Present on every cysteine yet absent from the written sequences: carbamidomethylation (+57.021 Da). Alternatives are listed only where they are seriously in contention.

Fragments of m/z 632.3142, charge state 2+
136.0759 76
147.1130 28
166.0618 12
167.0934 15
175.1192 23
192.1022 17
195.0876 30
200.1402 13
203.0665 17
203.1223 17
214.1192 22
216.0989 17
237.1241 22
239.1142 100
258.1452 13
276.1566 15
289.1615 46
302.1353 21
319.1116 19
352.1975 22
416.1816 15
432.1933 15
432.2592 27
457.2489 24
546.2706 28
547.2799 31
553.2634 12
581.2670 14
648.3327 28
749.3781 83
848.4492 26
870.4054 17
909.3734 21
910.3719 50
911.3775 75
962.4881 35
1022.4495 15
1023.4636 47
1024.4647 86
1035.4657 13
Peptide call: SDVNVTTN(deam)GISR
Assignment confidence: near certain, 98%
Alternatives: n/a
Modifications: deamidation on N8
Explained intensity: 26%
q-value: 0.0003
Precursor neutral mass: 1262.614 Da
Annotation: {"y1": 175.1192, "b2": 203.0665, "int GIS": 258.1452, "b3": 302.1353, "b4": 416.1816, "y4": 432.2592, "y5": 547.2799, "y6": 648.3327, "y7": 749.3781, "y8": 848.4492, "y9": 962.4881}

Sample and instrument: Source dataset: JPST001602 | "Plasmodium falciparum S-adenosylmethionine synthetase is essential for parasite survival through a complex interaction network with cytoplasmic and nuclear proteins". The sample: organism: Plasmodium falciparum; strain: NF54; extract: streptavidin pull-down of biotinylated proteins; method: nanoLC-MS/MS Orbitrap Exploris 480 DDA positive mode. Proteins were digested with trypsin. Ion dissociation was performed by HCD.